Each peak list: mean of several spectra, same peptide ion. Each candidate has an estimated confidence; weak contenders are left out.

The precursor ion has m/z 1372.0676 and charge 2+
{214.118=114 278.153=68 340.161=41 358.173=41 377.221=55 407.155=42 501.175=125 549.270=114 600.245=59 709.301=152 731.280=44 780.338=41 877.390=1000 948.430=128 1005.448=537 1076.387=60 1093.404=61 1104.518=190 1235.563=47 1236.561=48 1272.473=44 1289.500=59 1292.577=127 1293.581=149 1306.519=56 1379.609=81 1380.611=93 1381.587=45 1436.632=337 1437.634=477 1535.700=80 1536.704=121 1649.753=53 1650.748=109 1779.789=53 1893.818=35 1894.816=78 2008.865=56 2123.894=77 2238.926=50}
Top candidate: NVGSFDN[Deamidated]NDEN[Deamidated]VGSGMVGAPAC[Carbamidomethyl]GDVMK
Estimated probability: 55%
Lower-ranked matches: NVGSFDNN[Deamidated]DEN[Deamidated]VGSGMVGAPAC[Carbamidomethyl]GDVMK - 35%; NVGSFDN[Deamidated]N[Deamidated]DENVGSGMVGAPAC[Carbamidomethyl]GDVMK - 5%
These differ only in where the modification sits.
Organism: Escherichia coli
Ions assigned for the leading candidate:
{214.118=114(b(2)) 278.153=68(y(2)) 340.161=41(b(4)-H2O) 358.173=41(b(4)) 377.221=55(y(3)) 407.155=42(int. GSFD) 501.175=125(int. PAC[Carbamidomethyl]GD) 549.270=114(y(5)) 600.245=59(int. PAC[Carbamidomethyl]GDV) 709.301=152(y(6)) 731.280=44(?) 780.338=41(y(7)) 877.390=1000(y(8)) 948.430=128(y(9)) 1005.448=537(y(10)) 1076.387=60(b(10)-NH3) 1093.404=61(b(10)) 1104.518=190(y(11)) 1235.563=47(y(12)) 1236.561=48(y(12) isotope) 1272.473=44(?) 1289.500=59(b(12)-H2O) 1292.577=127(y(13)) 1293.581=149(y(13) isotope) 1306.519=56(y(26)-NH3++) 1379.609=81(y(14)) 1380.611=93(y(14) isotope) 1381.587=45(?) 1436.632=337(y(15)) 1437.634=477(y(15) isotope) 1535.700=80(y(16)) 1536.704=121(y(16) isotope) 1649.753=53(?) 1650.748=109(y(17)) 1779.789=53(y(18)) 1893.818=35(?) 1894.816=78(y(19)) 2008.865=56(y(20)) 2123.894=77(y(21)) 2238.926=50(?)}

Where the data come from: The sample originates from Escherichia coli. Acquired with HCD fragmentation.